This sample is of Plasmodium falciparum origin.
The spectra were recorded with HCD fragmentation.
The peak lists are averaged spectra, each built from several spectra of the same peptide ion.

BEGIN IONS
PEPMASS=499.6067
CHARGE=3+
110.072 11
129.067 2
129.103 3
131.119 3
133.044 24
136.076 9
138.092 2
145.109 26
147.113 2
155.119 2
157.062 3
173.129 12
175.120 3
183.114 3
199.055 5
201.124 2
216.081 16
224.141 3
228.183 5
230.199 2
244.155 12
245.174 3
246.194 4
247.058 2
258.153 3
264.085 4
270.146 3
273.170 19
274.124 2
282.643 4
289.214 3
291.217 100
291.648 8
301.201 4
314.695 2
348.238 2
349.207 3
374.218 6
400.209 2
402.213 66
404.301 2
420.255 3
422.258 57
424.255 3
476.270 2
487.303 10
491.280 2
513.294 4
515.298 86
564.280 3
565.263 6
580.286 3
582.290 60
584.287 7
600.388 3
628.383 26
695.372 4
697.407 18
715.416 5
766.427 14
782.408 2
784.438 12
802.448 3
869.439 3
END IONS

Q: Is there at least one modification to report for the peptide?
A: The answer is yes: an iTRAQ 4-plex tag on the N-terminus, carbamidomethylation on C8 and an iTRAQ 4-plex tag on K10.

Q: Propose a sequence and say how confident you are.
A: (itraq4)-QEIISSIC(cam)MK(itraq4) - 99%

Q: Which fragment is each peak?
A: 291.217 y1, 515.298 b3, 402.213 b2, 582.290 y3, 422.258 y2, 145.109 cleaved tag, 628.383 b4, 133.044 immonium C(cam), 273.170 b1, 697.407 b5-H2O, 173.129 internal IS-CO, 784.438 b6-H2O, 487.303 a3, 291.648 y3++, 565.263 y3-NH3, 374.218 a2, 715.416 b5, 695.372 y4, 183.114 internal IS-H2O, 245.174 a1, 600.388 a4, 802.448 b6, 869.439 y6, 564.280 y3-H2O, 201.124 internal IS, 782.408 y5, 274.124 internal IC(cam)

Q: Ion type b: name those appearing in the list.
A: b1, b2, b3, b4, b5 and b6.

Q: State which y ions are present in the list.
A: y1, y2, y3, y4, y5 and y6.